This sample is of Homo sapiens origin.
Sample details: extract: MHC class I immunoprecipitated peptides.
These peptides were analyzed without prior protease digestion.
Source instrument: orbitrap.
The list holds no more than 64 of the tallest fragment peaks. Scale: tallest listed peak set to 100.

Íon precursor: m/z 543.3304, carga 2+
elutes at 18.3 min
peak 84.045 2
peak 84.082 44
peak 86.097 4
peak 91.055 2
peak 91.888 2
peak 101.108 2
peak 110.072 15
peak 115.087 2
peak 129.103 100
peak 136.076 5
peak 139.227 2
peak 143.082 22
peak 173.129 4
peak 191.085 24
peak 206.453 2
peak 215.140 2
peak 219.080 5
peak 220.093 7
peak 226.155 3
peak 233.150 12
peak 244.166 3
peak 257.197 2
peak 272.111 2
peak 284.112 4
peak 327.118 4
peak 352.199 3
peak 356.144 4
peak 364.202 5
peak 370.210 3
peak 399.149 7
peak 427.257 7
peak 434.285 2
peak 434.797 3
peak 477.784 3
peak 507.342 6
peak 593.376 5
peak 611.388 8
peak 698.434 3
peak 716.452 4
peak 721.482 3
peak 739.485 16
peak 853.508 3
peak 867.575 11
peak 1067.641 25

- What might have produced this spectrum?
  SMKKKLHTL (99%)

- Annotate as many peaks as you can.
  84.082  immonium K-NH3
86.097  immonium L/I
101.108  immonium K
110.072  immonium H
191.085  a2+
215.140  y2-H2O+
219.080  b2+
233.150  y2+
352.199  y3-H2O+
370.210  y3+
427.257  b7++
477.784  b8++
507.342  int. KKLH
593.376  y5-H2O+
611.388  y5+
698.434  b6-H2O+
716.452  b6+
739.485  y6+
853.508  b7+
867.575  y7+